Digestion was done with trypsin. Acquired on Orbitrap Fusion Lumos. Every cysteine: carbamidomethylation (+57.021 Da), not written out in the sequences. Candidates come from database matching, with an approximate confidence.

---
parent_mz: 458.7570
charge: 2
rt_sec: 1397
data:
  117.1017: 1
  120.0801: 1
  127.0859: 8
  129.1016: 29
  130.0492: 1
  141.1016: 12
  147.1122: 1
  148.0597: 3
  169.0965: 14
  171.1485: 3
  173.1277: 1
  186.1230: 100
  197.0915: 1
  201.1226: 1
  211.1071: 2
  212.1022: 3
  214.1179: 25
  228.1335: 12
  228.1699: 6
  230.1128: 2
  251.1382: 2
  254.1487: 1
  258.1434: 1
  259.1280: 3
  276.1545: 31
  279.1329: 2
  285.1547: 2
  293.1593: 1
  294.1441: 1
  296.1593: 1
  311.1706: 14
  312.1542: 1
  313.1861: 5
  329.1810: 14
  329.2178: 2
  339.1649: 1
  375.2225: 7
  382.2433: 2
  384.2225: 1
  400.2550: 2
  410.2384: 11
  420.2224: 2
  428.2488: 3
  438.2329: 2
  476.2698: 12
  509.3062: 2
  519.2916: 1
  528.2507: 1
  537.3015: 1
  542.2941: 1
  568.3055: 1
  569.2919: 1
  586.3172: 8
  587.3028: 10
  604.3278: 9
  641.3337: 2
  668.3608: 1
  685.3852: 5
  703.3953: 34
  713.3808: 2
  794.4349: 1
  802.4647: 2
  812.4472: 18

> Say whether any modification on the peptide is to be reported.
None to report.

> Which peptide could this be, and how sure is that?
NVVQTVKE, probability 99%

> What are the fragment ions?
y1: 148.06
y2: 276.15
y3: 375.22
y4: 476.27
y5: 604.33
y6: 703.40
y7: 802.46
b2: 214.12
b3: 313.19
b5: 542.29
y1-H2O: 130.05
y2-H2O: 258.14
y2-NH3: 259.13
y5-H2O: 586.32
y5-NH3: 587.30
y6-H2O: 685.39
b2-NH3: 197.09
b3-NH3: 296.16
a2: 186.12
internal TV-CO: 173.13
internal TV: 201.12
internal QT-H2O: 212.10
internal VQ: 228.13
internal VK: 228.17
internal QT: 230.11
internal VQT-H2O: 311.17
internal VQT: 329.18
internal TVK: 329.22
internal VVQT: 428.25

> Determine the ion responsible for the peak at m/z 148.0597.
The peak at m/z 148.0597 is assigned to y1, which represents the last residue (E), charge 1+.